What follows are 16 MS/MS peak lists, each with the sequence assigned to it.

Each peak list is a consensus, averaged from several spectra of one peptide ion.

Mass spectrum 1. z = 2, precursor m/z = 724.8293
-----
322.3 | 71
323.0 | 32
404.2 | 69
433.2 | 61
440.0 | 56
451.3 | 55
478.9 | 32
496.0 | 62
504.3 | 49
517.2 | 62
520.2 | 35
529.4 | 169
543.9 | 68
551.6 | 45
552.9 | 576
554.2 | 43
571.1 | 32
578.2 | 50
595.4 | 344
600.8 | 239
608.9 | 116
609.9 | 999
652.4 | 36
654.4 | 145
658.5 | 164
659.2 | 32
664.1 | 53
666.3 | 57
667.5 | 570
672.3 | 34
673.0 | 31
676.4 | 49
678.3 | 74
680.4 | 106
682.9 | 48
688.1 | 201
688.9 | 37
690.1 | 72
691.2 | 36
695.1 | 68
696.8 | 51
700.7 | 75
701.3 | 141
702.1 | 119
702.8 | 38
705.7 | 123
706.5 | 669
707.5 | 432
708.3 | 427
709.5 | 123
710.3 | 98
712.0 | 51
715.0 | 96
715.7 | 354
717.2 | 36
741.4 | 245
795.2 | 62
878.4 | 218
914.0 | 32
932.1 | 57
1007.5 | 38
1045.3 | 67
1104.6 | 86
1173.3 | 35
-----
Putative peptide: DDNPEHSHLQTR [99%]
Protein match: Probable clathrin heavy chain (chc1, Q10161)
Stretches of unproven order: Q10-R12
Fragment assignments: 404.2 y3+, 504.3 y8++, 517.2 y4+, 552.9 y9++, 554.2 b5-NH3+, 571.1 b5+, 600.8 y10-H2O++, 609.9 y10++, 654.4 y5+, 658.5 y11-H2O++, 667.5 y11++, 715.7 parent-H2O++, 741.4 y6+, 795.2 b7+, 878.4 y7+, 1007.5 y8+, 1104.6 y9+

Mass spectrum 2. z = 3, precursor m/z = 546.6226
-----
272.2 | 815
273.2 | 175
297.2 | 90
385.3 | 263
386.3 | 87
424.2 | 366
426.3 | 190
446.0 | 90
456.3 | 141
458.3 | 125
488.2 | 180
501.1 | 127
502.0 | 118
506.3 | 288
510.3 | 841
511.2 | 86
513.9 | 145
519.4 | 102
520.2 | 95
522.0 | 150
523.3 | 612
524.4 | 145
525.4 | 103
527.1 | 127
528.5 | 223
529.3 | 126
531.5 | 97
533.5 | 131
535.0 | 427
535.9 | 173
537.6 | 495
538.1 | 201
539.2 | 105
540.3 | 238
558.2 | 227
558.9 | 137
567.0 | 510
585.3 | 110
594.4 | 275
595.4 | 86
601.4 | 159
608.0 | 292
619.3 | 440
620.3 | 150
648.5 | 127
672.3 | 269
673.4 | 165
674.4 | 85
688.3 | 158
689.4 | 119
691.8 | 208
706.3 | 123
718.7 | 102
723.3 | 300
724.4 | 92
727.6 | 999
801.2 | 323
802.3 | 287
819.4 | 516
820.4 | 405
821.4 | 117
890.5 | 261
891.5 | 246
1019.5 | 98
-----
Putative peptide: ALASYLPAQEAVYNK [99%]
Protein match: C-22 sterol desaturase ERG5 (erg5, O13820)
Stretches of unproven order: A1-L2, P7-A8, Y13-K15
Fragment assignments: 424.2 y3+, 426.3 y7++, 458.3 b9++, 488.2 b5-H2O+, 506.3 b5+, 510.3 y9++, 513.9 b10-H2O++, 523.3 y4+, 524.4 y4+ isotope, 567.0 y10++, 594.4 y5+, 595.4 y5+ isotope, 608.0 b12++, 619.3 b6+, 620.3 b6+ isotope, 648.5 y11++, 691.8 y12++, 706.3 y6-NH3+, 723.3 y6+, 724.4 y6+ isotope, 727.6 y13++, 1019.5 y9+

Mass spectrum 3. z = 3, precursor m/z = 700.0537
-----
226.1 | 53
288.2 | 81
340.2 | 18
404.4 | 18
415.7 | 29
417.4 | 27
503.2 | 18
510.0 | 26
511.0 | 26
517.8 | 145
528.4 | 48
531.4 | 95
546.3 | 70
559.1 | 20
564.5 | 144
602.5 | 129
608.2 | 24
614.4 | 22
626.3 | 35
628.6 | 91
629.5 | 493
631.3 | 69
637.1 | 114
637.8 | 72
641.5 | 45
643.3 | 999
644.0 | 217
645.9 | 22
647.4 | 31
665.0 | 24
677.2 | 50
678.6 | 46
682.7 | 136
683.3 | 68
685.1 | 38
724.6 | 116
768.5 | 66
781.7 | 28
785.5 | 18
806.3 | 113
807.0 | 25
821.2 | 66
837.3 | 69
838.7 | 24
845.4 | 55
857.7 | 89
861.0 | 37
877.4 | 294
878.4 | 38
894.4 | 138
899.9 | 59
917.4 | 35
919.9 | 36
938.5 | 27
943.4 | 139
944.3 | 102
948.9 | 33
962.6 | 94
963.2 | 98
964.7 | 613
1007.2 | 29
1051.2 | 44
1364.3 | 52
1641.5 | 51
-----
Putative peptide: GIPELEAAILTLAEIM(ox)EIR [99%]
Protein match: Translation initiation factor IF-2, mitochondrial (SPBC1271.15c, O59683)
Stretches of unproven order: G1-I2, P3-I9, L10-L12
Fragment assignments: 288.2 y2+, 417.4 y3+, 564.5 y4+, 602.5 b12-H2O++ or y10++, 637.8 b13-H2O++, 677.2 y5+, 806.3 y6+, 877.4 y7+, 878.4 y7+ isotope, 894.4 b9+, 962.6 b18++, 964.7 y17++

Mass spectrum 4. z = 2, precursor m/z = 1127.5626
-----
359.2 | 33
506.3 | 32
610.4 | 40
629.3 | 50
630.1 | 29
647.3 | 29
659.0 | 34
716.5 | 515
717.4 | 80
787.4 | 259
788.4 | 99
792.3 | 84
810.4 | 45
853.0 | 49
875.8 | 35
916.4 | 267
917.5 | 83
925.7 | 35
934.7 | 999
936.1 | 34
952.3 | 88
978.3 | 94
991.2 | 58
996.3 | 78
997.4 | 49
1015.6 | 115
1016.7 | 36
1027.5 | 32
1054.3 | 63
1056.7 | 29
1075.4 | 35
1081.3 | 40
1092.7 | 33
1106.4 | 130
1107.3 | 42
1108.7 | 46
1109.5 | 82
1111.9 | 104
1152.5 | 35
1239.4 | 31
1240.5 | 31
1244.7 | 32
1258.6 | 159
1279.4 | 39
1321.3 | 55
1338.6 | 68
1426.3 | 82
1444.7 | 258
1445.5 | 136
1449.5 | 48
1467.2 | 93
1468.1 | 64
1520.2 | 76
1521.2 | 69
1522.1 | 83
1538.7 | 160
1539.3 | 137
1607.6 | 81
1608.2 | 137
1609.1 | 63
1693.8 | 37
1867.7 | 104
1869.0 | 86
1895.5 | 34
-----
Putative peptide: ESGLPYYWQDVEAPLFALR [99%]
Protein match: Uncharacterized protein C11G11.07 (SPBC11G11.07, Q9USZ2)
Stretches of unproven order: E1-G3, P5-Y6, Q9-D10, P14-L15, F16-R19
Fragment assignments: 506.3 y4+, 629.3 b6-H2O+, 647.3 b6+, 716.5 y6+, 717.4 y6+ isotope, 787.4 y7+, 788.4 y7+ isotope, 792.3 b7-H2O+, 810.4 b7+, 916.4 y8+, 917.5 y8+ isotope, 934.7 y15++, 978.3 b8-H2O+, 991.2 y16++, 996.3 b8+, 1015.6 y9+, 1016.7 y9+ isotope, 1106.4 b9-H2O+, 1239.4 b10+, 1258.6 y11+, 1338.6 b11+, 1444.7 y12+, 1445.5 y12+ isotope, 1449.5 b12-H2O+, 1538.7 b13+, 1607.6 y13+, 1867.7 y15+

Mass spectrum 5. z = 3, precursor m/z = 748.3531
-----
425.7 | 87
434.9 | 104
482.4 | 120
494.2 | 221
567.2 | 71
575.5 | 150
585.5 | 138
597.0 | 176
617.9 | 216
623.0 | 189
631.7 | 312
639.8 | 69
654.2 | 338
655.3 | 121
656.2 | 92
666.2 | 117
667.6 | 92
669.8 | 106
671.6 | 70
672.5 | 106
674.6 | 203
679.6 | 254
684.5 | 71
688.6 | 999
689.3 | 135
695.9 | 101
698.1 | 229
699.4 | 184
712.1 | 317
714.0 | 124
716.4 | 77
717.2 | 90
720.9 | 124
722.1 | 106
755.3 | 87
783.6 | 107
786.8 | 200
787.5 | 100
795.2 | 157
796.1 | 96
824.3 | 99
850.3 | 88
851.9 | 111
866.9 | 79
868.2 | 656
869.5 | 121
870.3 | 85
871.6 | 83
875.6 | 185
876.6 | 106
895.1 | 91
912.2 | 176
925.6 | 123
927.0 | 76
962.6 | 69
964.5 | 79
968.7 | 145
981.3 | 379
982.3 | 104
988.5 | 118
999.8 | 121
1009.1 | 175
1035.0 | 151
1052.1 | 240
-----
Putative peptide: C(cam)M(ox)SIHPYFPLLLTC(cam)GFDR [99%]
Protein match: Probable U3 small nucleolar RNA-associated protein 18 (SPBC29A3.06, P78750)
Stretches of unproven order: C1-Y7, F8-L10, G15-D17
Fragment assignments: 494.2 y4+, 631.7 b10++, 654.2 y5+, 655.3 y5+ isotope, 669.8 y11++, 688.6 b11++, 755.3 y6+, 795.2 b13++, 868.2 y7+, 875.6 b14++, 981.3 y8+, 982.3 y8+ isotope, 1035.0 b17++

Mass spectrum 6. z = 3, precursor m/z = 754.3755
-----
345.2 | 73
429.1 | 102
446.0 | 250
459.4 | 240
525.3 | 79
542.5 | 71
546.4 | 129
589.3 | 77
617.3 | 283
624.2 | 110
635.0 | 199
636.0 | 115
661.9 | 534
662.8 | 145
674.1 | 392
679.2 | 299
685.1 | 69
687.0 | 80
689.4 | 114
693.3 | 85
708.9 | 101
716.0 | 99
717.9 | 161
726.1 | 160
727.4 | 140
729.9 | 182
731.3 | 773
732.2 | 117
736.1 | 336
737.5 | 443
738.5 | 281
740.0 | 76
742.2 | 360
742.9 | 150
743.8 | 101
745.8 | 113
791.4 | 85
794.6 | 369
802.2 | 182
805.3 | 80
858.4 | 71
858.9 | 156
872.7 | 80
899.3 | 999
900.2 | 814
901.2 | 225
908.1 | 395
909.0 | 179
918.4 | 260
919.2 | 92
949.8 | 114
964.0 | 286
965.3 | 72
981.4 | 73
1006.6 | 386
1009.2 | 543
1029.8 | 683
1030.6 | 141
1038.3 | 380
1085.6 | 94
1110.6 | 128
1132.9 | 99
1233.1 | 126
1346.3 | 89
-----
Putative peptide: ANMEPFDISEVILAGGASNTPK [99%]
Protein match: Heat shock protein 70 homolog C57A7.12 (SPAC57A7.12, P87142)
Stretches of unproven order: A1-N2, M3-E4, P5-D7, S9-L13, S18-N19, P21-K22
Fragment assignments: 345.2 y3+, 429.1 b4-NH3+, 446.0 b4+, 525.3 b5-H2O+, 546.4 y5+, 617.3 y6+, 674.1 y7+ or b12++, 731.3 y8+, 732.2 y8+ isotope, 794.6 b15++, 802.2 y9+, 805.3 b7+, 858.9 b17++, 918.4 b8+, 964.0 y19-H2O++, 1009.2 b20++, 1038.3 y20++, 1110.6 y12-NH3+

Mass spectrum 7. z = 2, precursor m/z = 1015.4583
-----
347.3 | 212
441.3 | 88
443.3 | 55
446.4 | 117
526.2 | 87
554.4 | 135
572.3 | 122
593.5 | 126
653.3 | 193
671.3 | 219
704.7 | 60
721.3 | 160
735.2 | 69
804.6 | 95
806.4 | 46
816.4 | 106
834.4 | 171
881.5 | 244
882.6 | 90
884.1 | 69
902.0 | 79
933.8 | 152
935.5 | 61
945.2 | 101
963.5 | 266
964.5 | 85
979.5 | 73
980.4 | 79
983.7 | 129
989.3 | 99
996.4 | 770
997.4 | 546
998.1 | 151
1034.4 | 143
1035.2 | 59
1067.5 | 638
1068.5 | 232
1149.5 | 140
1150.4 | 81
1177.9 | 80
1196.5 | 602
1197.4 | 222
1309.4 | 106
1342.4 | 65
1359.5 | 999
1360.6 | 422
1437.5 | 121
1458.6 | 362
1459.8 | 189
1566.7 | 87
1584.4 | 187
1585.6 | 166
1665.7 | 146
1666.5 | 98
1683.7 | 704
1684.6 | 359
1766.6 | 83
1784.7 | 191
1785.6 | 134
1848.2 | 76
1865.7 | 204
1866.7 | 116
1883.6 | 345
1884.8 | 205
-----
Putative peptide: EVDDIVYEADC(cam)QM(ox)VTVK [99%]
Protein match: Translationally-controlled tumor protein homolog (p23fy, Q10344)
Stretches of unproven order: E1-I5
Fragment assignments: 347.3 y3+, 446.4 y4+, 572.3 b5+, 593.5 y5+, 653.3 b6-H2O+, 671.3 b6+, 721.3 y6+, 806.4 a7+, 816.4 b7-H2O+, 834.4 b7+, 881.5 y7+, 882.6 y7+ isotope, 935.5 a8+, 963.5 b8+, 964.5 b8+ isotope, 979.5 y8-NH3+, 996.4 y8+, 997.4 y8+ isotope, 1034.4 b9+, 1067.5 y9+, 1068.5 y9+ isotope, 1149.5 b10+, 1150.4 b10+ isotope, 1196.5 y10+, 1197.4 y10+ isotope, 1309.4 b11+, 1342.4 y11-NH3+, 1359.5 y11+, 1360.6 y11+ isotope, 1437.5 b12+, 1458.6 y12+, 1665.7 b14-H2O+, 1666.5 b14-H2O+ isotope, 1683.7 b14+, 1684.6 b14+ isotope, 1766.6 b15-H2O+, 1784.7 b15+, 1785.6 b15+ isotope, 1865.7 b16-H2O+, 1866.7 b16-H2O+ isotope, 1883.6 b16+

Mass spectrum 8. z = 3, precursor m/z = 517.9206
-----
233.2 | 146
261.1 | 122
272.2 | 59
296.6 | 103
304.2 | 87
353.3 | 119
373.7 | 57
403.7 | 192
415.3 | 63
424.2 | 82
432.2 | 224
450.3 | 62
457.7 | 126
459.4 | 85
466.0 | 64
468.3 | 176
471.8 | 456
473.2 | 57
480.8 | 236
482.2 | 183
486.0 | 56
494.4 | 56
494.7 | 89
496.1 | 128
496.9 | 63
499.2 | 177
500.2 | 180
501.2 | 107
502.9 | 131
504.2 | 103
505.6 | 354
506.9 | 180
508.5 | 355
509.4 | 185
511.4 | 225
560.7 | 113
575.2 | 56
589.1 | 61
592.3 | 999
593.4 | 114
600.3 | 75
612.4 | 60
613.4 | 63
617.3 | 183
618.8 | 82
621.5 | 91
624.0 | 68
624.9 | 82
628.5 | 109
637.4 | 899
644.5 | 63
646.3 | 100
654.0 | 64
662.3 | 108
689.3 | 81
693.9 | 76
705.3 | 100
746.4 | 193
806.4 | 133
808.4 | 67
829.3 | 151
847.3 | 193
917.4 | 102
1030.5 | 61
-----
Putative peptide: FIDQIETLC(cam)QER [99%]
Protein match: Probable serine hydroxymethyltransferase, cytosolic (SPAC24C9.12c, O13972)
Stretches of unproven order: F1-I2, D3-Q4
Fragment assignments: 233.2 a2+, 261.1 b2+, 296.6 y4++, 304.2 y2+, 353.3 y5++, 373.7 b6++, 403.7 y6++, 424.2 b7++, 432.2 y3+, 468.3 y7++, 471.8 b8-H2O++, 480.8 b8++, 504.2 b4+, 560.7 b9++, 575.2 y4-NH3+, 592.3 y4+, 593.4 y4+ isotope, 600.3 b5-NH3+, 617.3 b5+, 624.9 b10++, 637.4 y10-H2O++, 646.3 y10++, 689.3 b11++, 693.9 y11-H2O++, 705.3 y5+, 746.4 b6+, 806.4 y6+, 847.3 b7+, 917.4 y7-H2O+, 1030.5 y8-H2O+

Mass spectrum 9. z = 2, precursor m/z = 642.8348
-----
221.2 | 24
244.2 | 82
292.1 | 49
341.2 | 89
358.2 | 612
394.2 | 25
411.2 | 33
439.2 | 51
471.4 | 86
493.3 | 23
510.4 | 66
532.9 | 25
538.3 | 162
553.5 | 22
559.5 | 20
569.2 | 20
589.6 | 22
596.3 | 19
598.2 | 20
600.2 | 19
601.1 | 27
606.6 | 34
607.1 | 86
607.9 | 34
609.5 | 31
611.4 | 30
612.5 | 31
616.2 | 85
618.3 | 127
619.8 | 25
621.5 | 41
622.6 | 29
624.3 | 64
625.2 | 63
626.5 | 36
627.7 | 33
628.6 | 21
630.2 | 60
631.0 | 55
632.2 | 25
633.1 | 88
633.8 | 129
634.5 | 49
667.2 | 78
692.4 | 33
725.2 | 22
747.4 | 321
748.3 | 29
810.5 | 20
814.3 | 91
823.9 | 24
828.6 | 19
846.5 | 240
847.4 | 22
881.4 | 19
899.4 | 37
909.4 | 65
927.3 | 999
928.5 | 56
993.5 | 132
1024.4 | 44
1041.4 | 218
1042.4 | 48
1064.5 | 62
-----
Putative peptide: GYAFVEFINPK [99%]
Protein match: Uncharacterized RNA-binding protein C365.04c (SPBC365.04c, Q9Y7Y3)
Stretches of unproven order: G1-Y2, P10-K11
Fragment assignments: 221.2 b2+, 244.2 y2+, 292.1 b3+, 341.2 y3-NH3+, 358.2 y3+, 411.2 a4+, 439.2 b4+, 471.4 y4+, 538.3 b5+, 618.3 y5+, 633.8 parent-H2O++, 667.2 b6+, 747.4 y6+, 748.3 y6+ isotope, 814.3 b7+, 846.5 y7+, 847.4 y7+ isotope, 899.4 a8+, 909.4 b8-H2O+, 927.3 b8+, 993.5 y8+, 1024.4 b9-NH3+, 1041.4 b9+, 1042.4 b9+ isotope, 1064.5 y9+

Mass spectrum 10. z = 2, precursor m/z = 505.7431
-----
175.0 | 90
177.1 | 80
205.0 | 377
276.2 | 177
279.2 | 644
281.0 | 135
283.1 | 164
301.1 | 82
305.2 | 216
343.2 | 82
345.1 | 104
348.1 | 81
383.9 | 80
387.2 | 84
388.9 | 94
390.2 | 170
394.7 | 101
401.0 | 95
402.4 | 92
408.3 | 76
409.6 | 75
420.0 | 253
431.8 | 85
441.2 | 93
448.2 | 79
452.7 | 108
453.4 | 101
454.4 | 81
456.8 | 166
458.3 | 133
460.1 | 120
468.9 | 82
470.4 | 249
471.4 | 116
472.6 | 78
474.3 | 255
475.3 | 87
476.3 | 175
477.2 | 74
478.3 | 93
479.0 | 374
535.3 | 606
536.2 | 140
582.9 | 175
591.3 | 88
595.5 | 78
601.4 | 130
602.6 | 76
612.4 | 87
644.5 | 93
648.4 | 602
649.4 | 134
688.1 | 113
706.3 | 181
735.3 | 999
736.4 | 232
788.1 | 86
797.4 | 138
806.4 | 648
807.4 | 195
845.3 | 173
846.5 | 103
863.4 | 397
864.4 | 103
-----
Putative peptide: FGASLDDTGK [99%]
Protein match: Ornithine decarboxylase (spe1, Q9UQW9)
Stretches of unproven order: T8-K10
Fragment assignments: 177.1 a2+, 205.0 b2+, 276.2 b3+, 305.2 y3+, 345.1 b4-H2O+, 448.2 a5+, 458.3 b5-H2O+, 476.3 b5+, 477.2 b5+ isotope, 535.3 y5+, 536.2 y5+ isotope, 591.3 b6+, 648.4 y6+, 649.4 y6+ isotope, 706.3 b7+, 735.3 y7+, 736.4 y7+ isotope, 806.4 y8+, 863.4 y9+

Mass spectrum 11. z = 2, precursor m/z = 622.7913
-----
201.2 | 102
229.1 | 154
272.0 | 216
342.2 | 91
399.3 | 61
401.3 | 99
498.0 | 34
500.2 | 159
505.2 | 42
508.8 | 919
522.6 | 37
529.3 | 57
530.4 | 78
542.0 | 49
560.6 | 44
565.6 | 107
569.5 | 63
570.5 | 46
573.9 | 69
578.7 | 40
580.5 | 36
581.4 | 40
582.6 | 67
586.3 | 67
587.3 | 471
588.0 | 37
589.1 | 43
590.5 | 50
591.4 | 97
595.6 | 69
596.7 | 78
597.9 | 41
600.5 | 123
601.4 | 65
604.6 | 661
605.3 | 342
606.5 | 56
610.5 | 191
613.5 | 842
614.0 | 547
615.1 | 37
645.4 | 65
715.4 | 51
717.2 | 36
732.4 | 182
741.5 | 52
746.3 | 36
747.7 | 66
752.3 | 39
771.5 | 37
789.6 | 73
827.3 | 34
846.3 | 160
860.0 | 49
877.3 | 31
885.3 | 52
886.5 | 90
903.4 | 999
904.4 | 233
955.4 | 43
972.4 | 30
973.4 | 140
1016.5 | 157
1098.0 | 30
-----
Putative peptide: DLIGNSDEEPR [99%]
Protein match: Kinesin-like protein tea2 (tea2, Q1MTQ1)
Stretches of unproven order: P10-R11
Fragment assignments: 201.2 a2+, 229.1 b2+, 272.0 y2+, 342.2 b3+, 399.3 b4+, 401.3 y3+, 508.8 y9++, 530.4 y4+, 565.6 y10++, 600.5 b6+, 601.4 b6+ isotope, 613.5 parent-H2O++, 645.4 y5+, 732.4 y6+, 827.3 b8-NH3+, 846.3 y7+, 885.3 y8-H2O+, 886.5 y8-NH3+, 903.4 y8+, 904.4 y8+ isotope, 955.4 b9-H2O+, 973.4 b9+, 1016.5 y9+

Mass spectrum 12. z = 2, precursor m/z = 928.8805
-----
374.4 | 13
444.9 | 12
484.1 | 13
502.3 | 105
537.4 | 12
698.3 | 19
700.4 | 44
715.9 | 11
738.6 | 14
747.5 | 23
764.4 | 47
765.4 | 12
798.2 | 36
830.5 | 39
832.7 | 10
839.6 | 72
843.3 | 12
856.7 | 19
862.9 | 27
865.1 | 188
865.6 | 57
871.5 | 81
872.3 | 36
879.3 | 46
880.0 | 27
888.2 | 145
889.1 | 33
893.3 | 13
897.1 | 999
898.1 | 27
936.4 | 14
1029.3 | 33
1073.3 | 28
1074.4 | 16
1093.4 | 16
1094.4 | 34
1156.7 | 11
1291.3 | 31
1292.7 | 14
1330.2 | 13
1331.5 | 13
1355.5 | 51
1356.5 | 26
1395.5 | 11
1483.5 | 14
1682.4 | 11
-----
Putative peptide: DFTVSSM(ox)HGDM(ox)DQAQR [99%]
Protein match: ATP-dependent RNA helicase eIF4A (tif1, P47943)
Stretches of unproven order: T3-M7, H8-G9, M11-D12, Q13-R16
Fragment assignments: 502.3 y4+, 764.4 y6+, 765.4 y6+ isotope, 798.2 y14++, 871.5 y15++, 879.3 y7+, 1073.3 y9+, 1074.4 y9+ isotope, 1093.4 b10+, 1355.5 b12+, 1356.5 b12+ isotope

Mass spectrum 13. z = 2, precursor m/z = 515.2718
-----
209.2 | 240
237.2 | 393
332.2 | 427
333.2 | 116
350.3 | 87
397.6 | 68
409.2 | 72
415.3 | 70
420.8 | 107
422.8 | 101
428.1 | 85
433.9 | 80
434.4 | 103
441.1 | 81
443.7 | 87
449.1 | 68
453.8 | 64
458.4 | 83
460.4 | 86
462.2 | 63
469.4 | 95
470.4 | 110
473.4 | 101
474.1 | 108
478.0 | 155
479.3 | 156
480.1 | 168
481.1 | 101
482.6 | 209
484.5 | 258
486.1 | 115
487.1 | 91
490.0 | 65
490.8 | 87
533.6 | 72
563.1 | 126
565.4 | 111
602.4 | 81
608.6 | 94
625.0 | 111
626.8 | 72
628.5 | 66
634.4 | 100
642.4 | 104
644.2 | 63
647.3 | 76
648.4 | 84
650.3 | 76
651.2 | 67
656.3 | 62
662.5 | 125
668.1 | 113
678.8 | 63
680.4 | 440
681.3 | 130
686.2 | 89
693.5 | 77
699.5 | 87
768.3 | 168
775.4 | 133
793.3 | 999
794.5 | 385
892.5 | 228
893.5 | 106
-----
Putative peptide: HVLPSFSDK [99%]
Protein match: t-SNARE affecting a late Golgi compartment protein 2 (tlg2, Q9P6P1)
Stretches of unproven order: P4-S7, D8-K9
Fragment assignments: 209.2 a2+, 237.2 b2+, 350.3 b3+, 680.4 y6+, 768.3 b7+, 775.4 y7-H2O+, 793.3 y7+, 892.5 y8+, 893.5 y8+ isotope

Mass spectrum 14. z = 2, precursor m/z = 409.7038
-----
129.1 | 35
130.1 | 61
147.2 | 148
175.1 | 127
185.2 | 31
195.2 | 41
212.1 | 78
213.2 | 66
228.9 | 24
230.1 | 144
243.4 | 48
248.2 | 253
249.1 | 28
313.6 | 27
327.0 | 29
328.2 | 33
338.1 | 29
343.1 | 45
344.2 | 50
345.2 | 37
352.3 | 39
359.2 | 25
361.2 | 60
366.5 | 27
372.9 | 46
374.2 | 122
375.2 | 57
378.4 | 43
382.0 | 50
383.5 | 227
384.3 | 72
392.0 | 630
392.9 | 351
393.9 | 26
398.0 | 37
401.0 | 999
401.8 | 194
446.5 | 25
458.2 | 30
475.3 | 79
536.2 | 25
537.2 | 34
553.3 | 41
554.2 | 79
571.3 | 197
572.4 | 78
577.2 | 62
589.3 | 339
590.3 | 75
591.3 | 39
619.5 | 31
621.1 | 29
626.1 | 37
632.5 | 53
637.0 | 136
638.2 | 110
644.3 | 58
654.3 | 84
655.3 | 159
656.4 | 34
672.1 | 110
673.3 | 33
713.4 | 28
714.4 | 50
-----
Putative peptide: DNNNITK [99%]
Protein match: GPN-loop GTPase 3 (fet5, O14443)
Stretches of unproven order: D1-N2
Fragment assignments: 129.1 y1-H2O+, 130.1 y1-NH3+, 147.2 y1+, 212.1 b2-H2O+, 230.1 b2+, 248.2 y2+, 361.2 y3+, 401.0 parent-H2O++, 458.2 b4+, 475.3 y4+, 553.3 b5-H2O+, 554.2 b5-NH3+, 571.3 b5+, 589.3 y5+, 590.3 y5+ isotope, 654.3 b6-H2O+, 655.3 b6-NH3+, 656.4 b6-NH3+ isotope

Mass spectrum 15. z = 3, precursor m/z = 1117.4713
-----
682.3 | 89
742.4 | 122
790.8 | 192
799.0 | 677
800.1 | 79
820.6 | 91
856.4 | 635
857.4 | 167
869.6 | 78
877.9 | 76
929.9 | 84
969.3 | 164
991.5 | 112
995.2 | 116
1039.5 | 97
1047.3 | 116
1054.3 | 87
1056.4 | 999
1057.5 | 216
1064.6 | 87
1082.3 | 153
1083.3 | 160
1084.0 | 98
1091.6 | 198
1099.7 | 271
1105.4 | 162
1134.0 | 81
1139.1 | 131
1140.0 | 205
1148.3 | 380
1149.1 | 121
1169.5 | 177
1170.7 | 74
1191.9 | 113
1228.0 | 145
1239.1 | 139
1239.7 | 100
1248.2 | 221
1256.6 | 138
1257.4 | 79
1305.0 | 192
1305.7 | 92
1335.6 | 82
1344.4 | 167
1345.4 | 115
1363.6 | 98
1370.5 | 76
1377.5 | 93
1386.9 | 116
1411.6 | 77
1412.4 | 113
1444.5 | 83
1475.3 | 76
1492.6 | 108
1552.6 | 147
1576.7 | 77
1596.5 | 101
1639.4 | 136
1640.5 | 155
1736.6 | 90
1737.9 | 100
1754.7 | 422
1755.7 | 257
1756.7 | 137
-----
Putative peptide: ESFYEFM(ox)HEFEFDPENSISLNYDSETK [99%]
Protein match: Probable nicotinate phosphoribosyltransferase (SPAC1486.06, Q9UTK3)
Stretches of unproven order: E1-F10, P14-E15, S24-E25, T26-K27
Fragment assignments: 682.3 b10++, 742.4 y6+, 799.0 y14++, 820.6 b12++, 856.4 y7+ or y15++, 877.9 b13++, 929.9 y16++, 969.3 y8+, 1056.4 y9+, 1057.5 y9+ isotope, 1091.6 b17++, 1139.1 b18-H2O++, 1148.3 b18++, 1169.5 y10+, 1170.7 y10+ isotope, 1191.9 b19++ or y20-H2O++, 1239.1 b20-H2O++, 1248.2 b20++, 1256.6 y11+, 1257.4 y11+ isotope, 1305.0 b21++, 1363.6 b10+, 1370.5 y12+, 1377.5 b22-H2O++, 1386.9 b22++, 1444.5 b23++, 1492.6 b11+, 1552.6 b25++, 1736.6 b13-H2O+, 1754.7 b13+, 1755.7 b13+ isotope

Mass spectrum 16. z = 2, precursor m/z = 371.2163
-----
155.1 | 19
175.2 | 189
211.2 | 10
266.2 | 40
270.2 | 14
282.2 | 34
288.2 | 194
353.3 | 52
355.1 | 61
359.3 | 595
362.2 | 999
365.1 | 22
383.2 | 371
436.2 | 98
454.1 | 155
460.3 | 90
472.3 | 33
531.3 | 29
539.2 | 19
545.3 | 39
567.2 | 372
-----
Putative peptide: E(pyro)VATAIR [99%]
Protein match: Small ribosomal subunit protein uS5 (rps2, O74892)
Stretches of unproven order: E1-V2
Fragment assignments: 175.2 y1+, 211.2 b2+, 266.2 y5++, 270.2 y2-H2O+, 282.2 b3+, 288.2 y2+, 359.3 y3+, 362.2 parent-H2O++, 365.1 b4-H2O+, 383.2 b4+, 436.2 b5-H2O+, 454.1 b5+, 460.3 y4+, 531.3 y5+, 567.2 b6+

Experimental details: Sample organism: Schizosaccharomyces pombe. Method used for fragmentation: CID. Fragment m/z values are accurate only to about 0.5.